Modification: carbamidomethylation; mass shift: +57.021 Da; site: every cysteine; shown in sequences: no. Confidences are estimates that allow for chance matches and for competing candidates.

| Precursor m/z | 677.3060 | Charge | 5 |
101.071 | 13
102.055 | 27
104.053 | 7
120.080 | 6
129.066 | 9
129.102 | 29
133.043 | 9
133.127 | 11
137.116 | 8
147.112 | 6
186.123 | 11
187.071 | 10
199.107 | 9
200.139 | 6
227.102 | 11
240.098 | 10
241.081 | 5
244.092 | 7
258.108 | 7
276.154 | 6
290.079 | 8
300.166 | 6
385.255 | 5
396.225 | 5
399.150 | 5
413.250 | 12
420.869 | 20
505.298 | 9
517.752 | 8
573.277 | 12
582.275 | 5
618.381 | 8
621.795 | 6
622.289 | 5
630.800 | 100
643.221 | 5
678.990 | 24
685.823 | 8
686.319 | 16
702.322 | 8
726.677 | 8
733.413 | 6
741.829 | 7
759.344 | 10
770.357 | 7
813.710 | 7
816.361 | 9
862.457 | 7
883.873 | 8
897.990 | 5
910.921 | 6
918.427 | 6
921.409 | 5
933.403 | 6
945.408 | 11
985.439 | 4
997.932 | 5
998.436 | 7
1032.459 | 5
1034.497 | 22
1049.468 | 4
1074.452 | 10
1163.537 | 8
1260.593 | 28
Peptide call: GKNICEGGEEMDNKFGVEQPEGDEDLTKEK
Chance of being right: 99%
PTMs: only the fixed ones; Molecular formula: C139H220N38O56S2; Error: -1.2 ppm; Explained intensity: 85%; Cleavages seen: 23 of 29; Measured neutral mass: 3381.494 Da
Peak identities:
101.071 | 13 imm(Q)
102.055 | 27 imm(E)
104.053 | 7 imm(M)
120.080 | 6 imm(F)
129.066 | 9 n/a
129.102 | 29 y1-H2O
133.043 | 9 imm(C(cam))
133.127 | 11 n/a
137.116 | 8 n/a
147.112 | 6 y1
186.123 | 11 b2
187.071 | 10 internal EG
199.107 | 9 internal PE-CO
200.139 | 6 n/a
227.102 | 11 internal PE
240.098 | 10 internal EQ-H2O
241.081 | 5 n/a
244.092 | 7 internal EGG
258.108 | 7 internal EQ
276.154 | 6 y2
290.079 | 8 internal CE
300.166 | 6 b3
385.255 | 5 a4
396.225 | 5 b4-NH3
399.150 | 5 internal PEGD
413.250 | 12 b4
420.869 | 20 y11(3+)
505.298 | 9 y4
517.752 | 8 y9(2+)
573.277 | 12 b5
582.275 | 5 y10(2+)
618.381 | 8 y5
621.795 | 6 y11-H2O(2+)
622.289 | 5 y11-NH3(2+)
630.800 | 100 y11(2+)
643.221 | 5 internal PEGDED
678.990 | 24 n/a
685.823 | 8 y12-H2O(2+)
686.319 | 16 y12-NH3(2+)
702.322 | 8 b6
726.677 | 8 y19(3+)
733.413 | 6 y6
741.829 | 7 n/a
759.344 | 10 b7
770.357 | 7 y20(3+)
813.710 | 7 n/a
816.361 | 9 b8
862.457 | 7 y7
883.873 | 8 b16(2+)
897.990 | 5 n/a
910.921 | 6 y16(2+)
918.427 | 6 n/a
921.409 | 5 n/a
933.403 | 6 b17(2+)
945.408 | 11 b9
985.439 | 4 n/a
997.932 | 5 b18(2+)
998.436 | 7 b18(2+) isotope
1032.459 | 5 n/a
1034.497 | 22 y9
1049.468 | 4 n/a
1074.452 | 10 b10
1163.537 | 8 y10
1260.593 | 28 y11

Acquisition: The sample was prepared from Homo sapiens. Sample details: extract: whole proteome; method: triplex SILAC (light/medium/heavy), basic reversed-phase fractionation, Q Exactive; silac mix: light lenalidomide 1 uM, medium lenalidomide 10 uM, heavy DMSO; fraction: 08. Proteins were proteolysed with trypsin. Precursors were fragmented using HCD.